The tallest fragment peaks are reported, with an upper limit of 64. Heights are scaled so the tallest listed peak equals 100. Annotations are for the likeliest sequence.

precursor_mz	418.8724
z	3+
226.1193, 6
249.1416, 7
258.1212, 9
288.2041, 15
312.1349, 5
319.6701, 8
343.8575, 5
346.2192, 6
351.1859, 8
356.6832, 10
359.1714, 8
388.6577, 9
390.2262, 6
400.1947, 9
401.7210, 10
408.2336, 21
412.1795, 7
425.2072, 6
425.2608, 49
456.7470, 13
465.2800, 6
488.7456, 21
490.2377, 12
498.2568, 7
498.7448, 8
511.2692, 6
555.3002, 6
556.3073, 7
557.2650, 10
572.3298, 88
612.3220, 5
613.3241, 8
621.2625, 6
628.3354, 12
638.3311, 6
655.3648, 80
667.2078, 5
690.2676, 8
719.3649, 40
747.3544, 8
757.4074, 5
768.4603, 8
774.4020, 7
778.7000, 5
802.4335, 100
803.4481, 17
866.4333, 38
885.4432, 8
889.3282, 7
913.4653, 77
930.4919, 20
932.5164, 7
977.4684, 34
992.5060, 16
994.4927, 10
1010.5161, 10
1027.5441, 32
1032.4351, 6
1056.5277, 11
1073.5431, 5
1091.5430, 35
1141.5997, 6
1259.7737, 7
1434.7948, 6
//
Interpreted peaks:
288.2041,y2
425.2608,y3
572.3298,y4
719.3649,y5
866.4333,y6
994.4927,y7
1091.5430,y8
408.2336,y3-17
555.3002,y4-17
655.3648,y5-64
802.4335,y6-64
425.2072,y6-17^2+
930.4919,y7-64
977.4684,y7-17
1027.5441,y8-64
Assignment: YPQFM[Oxidation]FHLR
Est. probability: 0.99
PTMs: oxidation on M5 | Formula: C60H83N15O13S | Monoisotopic mass: 1253.6015 Da | Mass error: -4.9 ppm | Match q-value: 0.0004 | Precursor neutral mass: 1253.595 Da | Termini: one end was not made by the enzyme | Order not fixed by the main ion series: L8-R9

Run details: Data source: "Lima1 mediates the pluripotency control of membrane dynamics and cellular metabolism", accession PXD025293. The sample analysed here came from Mus musculus. Experimental condition: treatment: proximity-dependent biotinylation of Lima1 interactors; extract: anti-biotin antibody enrichment of biotinylated peptides. The protease used was trypsin. Analysis was carried out on timsTOF Pro. Where isotope peaks gave a fragment's charge, it was converted to its singly charged m/z.